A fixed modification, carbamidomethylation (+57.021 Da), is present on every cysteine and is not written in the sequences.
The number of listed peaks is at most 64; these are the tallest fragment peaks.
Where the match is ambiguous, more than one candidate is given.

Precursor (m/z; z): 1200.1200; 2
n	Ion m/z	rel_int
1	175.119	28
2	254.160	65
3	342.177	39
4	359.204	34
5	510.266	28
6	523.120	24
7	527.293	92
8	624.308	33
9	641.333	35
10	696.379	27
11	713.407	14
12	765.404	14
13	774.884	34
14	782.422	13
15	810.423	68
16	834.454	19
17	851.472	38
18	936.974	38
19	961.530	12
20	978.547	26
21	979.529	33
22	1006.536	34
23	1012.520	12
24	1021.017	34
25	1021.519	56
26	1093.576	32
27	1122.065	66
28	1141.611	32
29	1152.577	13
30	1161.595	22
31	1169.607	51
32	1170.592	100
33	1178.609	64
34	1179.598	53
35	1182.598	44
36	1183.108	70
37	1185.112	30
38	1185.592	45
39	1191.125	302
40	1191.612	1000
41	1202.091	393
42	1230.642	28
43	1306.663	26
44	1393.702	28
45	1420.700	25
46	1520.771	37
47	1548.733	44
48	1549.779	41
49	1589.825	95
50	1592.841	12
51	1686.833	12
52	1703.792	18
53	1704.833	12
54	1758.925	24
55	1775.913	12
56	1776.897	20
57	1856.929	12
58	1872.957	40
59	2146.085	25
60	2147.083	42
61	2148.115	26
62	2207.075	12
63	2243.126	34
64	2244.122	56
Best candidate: RPAGSVQNPVYHNQPLNPAPSR
Conf.: 99%
Formula: C104H163N35O31
Calculated mass: 2398.2254 Da
Precursor mass error: +0.0 ppm
Intensity explained: 71%
Cleavages seen: 13 of 21
Organism: Homo sapiens
Order taken from the database: A3-Q7, P9-V10, P15-L16, P18-A19, P20-S21
Explained peaks: 175.119 -> y1+; 254.160 -> b2+; 342.177 -> y3-NH3+; 359.204 -> y3+; 510.266 -> y5-NH3+; 527.293 -> y5+; 624.308 -> y6-NH3+; 641.333 -> y6+; 696.379 -> b7+; 774.884 -> b14++; 782.422 -> a8+; 810.423 -> b8+; 834.454 -> y8-NH3+; 851.472 -> y8+; 936.974 -> b17++; 961.530 -> y9-H2O+; 978.547 -> a10+; 979.529 -> y9+; 1006.536 -> b10+; 1012.520 -> b19-NH3++; 1021.017 -> b19++; 1021.519 -> b19++ M+1; 1093.576 -> y10+; 1122.065 -> y21++; 1141.611 -> a11+; 1152.577 -> b11-NH3+; 1169.607 -> b11+; 1191.125 -> precursor-H2O++; 1191.612 -> precursor-NH3++; 1230.642 -> y11+; 1306.663 -> b12+; 1393.702 -> y12+; 1420.700 -> b13+; 1589.825 -> y14+; 1686.833 -> y15-NH3+; 1758.925 -> b16+; 1872.957 -> b17+; 2146.085 -> y20+; 2147.083 -> y20+ M+1; 2243.126 -> y21+; 2244.122 -> y21+ M+1

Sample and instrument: The sample analysed here came from Homo sapiens. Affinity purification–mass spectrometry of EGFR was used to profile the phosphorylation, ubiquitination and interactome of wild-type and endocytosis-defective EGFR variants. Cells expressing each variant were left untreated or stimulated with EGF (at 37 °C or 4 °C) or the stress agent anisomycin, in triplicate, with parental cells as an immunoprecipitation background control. Recorded for this sample: material: cells; treatment: EGF; extract: EGFR immunoprecipitate; method: AP-MS, Q Exactive. Proteins were digested with trypsin. Which fragmentation method? HCD.